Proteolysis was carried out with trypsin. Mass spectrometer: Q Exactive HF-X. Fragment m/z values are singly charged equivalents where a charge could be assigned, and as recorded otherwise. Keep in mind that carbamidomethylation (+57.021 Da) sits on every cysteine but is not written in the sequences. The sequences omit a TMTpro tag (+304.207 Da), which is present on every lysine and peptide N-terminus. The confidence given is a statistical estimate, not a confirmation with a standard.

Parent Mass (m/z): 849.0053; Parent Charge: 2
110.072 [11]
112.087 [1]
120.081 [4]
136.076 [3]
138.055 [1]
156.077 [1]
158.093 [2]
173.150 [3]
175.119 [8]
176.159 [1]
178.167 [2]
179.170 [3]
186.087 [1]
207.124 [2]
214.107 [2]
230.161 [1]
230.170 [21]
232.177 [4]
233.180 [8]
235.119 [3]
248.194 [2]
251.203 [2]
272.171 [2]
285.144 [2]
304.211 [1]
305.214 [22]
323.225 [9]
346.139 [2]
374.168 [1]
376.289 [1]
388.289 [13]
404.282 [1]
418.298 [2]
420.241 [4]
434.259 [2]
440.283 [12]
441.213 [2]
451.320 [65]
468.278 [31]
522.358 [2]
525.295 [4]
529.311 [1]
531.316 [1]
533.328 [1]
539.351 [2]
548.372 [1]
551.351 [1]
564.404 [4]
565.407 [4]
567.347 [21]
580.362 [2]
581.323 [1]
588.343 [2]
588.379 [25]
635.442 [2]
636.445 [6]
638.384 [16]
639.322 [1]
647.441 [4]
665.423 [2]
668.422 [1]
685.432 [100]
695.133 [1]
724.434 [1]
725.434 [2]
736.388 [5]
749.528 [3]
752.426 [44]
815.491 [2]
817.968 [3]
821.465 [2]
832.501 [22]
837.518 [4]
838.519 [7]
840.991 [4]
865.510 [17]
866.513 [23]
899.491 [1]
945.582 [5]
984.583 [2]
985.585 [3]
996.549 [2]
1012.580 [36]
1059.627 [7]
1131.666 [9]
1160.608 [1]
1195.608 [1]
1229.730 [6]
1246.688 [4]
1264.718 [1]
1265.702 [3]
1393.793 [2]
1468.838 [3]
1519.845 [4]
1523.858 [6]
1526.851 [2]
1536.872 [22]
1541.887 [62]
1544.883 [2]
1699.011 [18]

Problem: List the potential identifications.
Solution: YVANIFPHK (99%)

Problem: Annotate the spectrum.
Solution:
110.072 imm. H
120.081 imm. F
136.076 imm. Y
158.093 internal AN-CO
186.087 internal AN
207.124 internal PH-CO
235.119 internal PH
305.214 intact tag
440.283 a(1)
451.320 y(1)
468.278 b(1)
539.351 a(2)
567.347 b(2)
588.379 y(2)
638.384 b(3)
685.432 y(3)
724.434 a(4)
752.426 b(4)
832.501 y(4)
837.518 a(5)
865.510 b(5)
945.582 y(5)
984.583 a(6)
1012.580 b(6)
1059.627 y(6)
1229.730 y(8)
1246.688 b(8)

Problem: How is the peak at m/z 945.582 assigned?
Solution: At m/z 945.582 the ion is y(5), which denotes the last 5 residues (IFPHK), charge 1+.

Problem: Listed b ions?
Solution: b1, b2, b3, b4, b5, b6 and b8.

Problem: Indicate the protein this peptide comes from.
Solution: inorganic diphosphatase (LOC103063228, A0A9F5N745), residues 83 to 91.

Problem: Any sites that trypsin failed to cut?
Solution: Missed sites: 0.